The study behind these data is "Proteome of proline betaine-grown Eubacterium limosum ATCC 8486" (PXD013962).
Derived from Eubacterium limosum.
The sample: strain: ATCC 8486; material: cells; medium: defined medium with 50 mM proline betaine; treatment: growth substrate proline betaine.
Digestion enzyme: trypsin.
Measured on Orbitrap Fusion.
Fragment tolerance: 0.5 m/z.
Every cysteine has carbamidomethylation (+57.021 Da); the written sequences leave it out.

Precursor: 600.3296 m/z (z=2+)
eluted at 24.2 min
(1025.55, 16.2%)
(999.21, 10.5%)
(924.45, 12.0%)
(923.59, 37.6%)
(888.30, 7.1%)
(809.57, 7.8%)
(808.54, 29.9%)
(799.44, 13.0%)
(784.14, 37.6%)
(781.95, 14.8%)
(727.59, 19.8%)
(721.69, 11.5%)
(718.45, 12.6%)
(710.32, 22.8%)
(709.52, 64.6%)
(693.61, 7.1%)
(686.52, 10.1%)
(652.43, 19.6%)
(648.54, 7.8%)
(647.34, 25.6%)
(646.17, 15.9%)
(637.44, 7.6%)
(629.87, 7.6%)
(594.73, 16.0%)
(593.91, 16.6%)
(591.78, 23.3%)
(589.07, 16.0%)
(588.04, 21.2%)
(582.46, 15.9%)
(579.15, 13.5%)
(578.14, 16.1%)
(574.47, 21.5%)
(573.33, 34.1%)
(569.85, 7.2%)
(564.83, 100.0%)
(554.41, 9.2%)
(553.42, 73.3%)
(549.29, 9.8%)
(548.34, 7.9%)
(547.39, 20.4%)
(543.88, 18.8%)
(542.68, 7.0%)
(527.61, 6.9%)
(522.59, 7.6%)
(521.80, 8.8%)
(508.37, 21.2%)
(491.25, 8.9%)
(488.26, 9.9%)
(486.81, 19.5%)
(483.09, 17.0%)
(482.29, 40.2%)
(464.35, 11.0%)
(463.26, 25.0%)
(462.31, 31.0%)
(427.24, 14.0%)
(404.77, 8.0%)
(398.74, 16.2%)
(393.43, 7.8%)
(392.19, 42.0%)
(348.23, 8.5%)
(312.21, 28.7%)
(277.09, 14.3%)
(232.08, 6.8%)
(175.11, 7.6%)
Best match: LYDVGVAGIHR
Certainty: highly likely, 95%
Other candidates: -
PTMs: none; Chemical formula: C54H86N16O15; Monoisotopic mass: 1198.6459 Da; Precursor mass error: -1.0 ppm; Neutral mass: 1198.645 Da; Order taken from the database: G8-I9
Fragment matches:
(1025.55, 16.2%) <b_10>
(999.21, 10.5%) <?>
(924.45, 12.0%) <y_9 M+1>
(923.59, 37.6%) <y_9>
(888.30, 7.1%) <?>
(809.57, 7.8%) <y_8 M+1>
(808.54, 29.9%) <y_8>
(799.44, 13.0%) <?>
(784.14, 37.6%) <?>
(781.95, 14.8%) <?>
(727.59, 19.8%) <?>
(721.69, 11.5%) <?>
(718.45, 12.6%) <b_7>
(710.32, 22.8%) <y_7 M+1>
(709.52, 64.6%) <y_7>
(693.61, 7.1%) <?>
(686.52, 10.1%) <?>
(652.43, 19.6%) <y_6>
(648.54, 7.8%) <b_6 M+1>
(647.34, 25.6%) <b_6>
(646.17, 15.9%) <?>
(637.44, 7.6%) <?>
(629.87, 7.6%) <?>
(594.73, 16.0%) <?>
(593.91, 16.6%) <?>
(591.78, 23.3%) <?>
(589.07, 16.0%) <?>
(588.04, 21.2%) <?>
(582.46, 15.9%) <?>
(579.15, 13.5%) <?>
(578.14, 16.1%) <?>
(574.47, 21.5%) <?>
(573.33, 34.1%) <?>
(569.85, 7.2%) <?>
(564.83, 100.0%) <?>
(554.41, 9.2%) <y_5 M+1>
(553.42, 73.3%) <y_5>
(549.29, 9.8%) <?>
(548.34, 7.9%) <b_5>
(547.39, 20.4%) <?>
(543.88, 18.8%) <y_10 2+>
(542.68, 7.0%) <?>
(527.61, 6.9%) <?>
(522.59, 7.6%) <?>
(521.80, 8.8%) <?>
(508.37, 21.2%) <?>
(491.25, 8.9%) <b_4>
(488.26, 9.9%) <?>
(486.81, 19.5%) <?>
(483.09, 17.0%) <y_4 M+1>
(482.29, 40.2%) <y_4>
(464.35, 11.0%) <?>
(463.26, 25.0%) <?>
(462.31, 31.0%) <y_9 2+>
(427.24, 14.0%) <?>
(404.77, 8.0%) <y_8 2+>
(398.74, 16.2%) <?>
(393.43, 7.8%) <?>
(392.19, 42.0%) <b_3>
(348.23, 8.5%) <?>
(312.21, 28.7%) <y_2>
(277.09, 14.3%) <b_2 or y_5 2+>
(232.08, 6.8%) <?>
(175.11, 7.6%) <y_1>